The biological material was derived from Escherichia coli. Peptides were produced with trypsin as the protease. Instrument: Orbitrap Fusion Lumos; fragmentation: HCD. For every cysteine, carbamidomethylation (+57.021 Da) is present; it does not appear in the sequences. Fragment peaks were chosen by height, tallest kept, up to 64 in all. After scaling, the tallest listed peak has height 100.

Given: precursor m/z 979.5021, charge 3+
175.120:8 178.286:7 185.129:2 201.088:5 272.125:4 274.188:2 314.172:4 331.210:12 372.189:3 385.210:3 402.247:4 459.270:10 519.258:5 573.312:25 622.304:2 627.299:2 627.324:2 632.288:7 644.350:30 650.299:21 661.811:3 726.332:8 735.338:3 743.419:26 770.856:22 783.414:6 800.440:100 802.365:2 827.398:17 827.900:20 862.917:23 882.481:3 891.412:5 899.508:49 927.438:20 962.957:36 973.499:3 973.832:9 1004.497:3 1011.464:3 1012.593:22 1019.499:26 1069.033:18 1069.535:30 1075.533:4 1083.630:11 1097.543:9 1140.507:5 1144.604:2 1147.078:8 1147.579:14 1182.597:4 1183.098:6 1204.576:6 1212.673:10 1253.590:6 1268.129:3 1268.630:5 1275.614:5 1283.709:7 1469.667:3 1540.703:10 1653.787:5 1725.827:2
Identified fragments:
- 175.12: y1 +R
- 274.19: y2 +V
- 331.21: y3 +G
- 402.25: y4 +A
- 459.27: y5 +G
- 573.31: y6 +N
- 644.35: y7 +A
- 743.42: y8 +V
- 800.44: y9 +G
- 899.51: y10 +V
- 1012.59: y11 +I
- 1083.63: y12 +A
- 1212.67: y13 +E
- 1283.71: y14 +A
- 372.19: b5
- 519.26: b6 +F
- 650.30: b7 +M
- 1011.46: b10 +PTY
- 1140.51: b11 +E
- 1253.59: b12 +L
- 1469.67: b14 +SE
- 1540.70: b15 +A
- 1653.79: b16 +L
- 627.32: y7-NH3
- 783.41: y9-NH3
- 882.48: y10-NH3
- 632.29: b7-H2O
- 622.30: a7
- 973.50: parent-H2O^3+
- 973.83: parent-NH3^3+
- 185.13: int. AL
- 201.09: int. EA
- 272.13: int. AEA
- 314.17: int. EAL
- 385.21: int. EALA
Candidates: {"VGSGAFMPTYELSEALAEAIVGVANGAGVR": "99%"}
Mods: none
Chemical formula: C129H206N34O42S
Calculated monoisotopic mass: 2935.4750 Da
Precursor error: +3.2 ppm
Protein's organism: Escherichia coli
Order not shown by the fragments: V1-A5, P8-Y10, S13-E14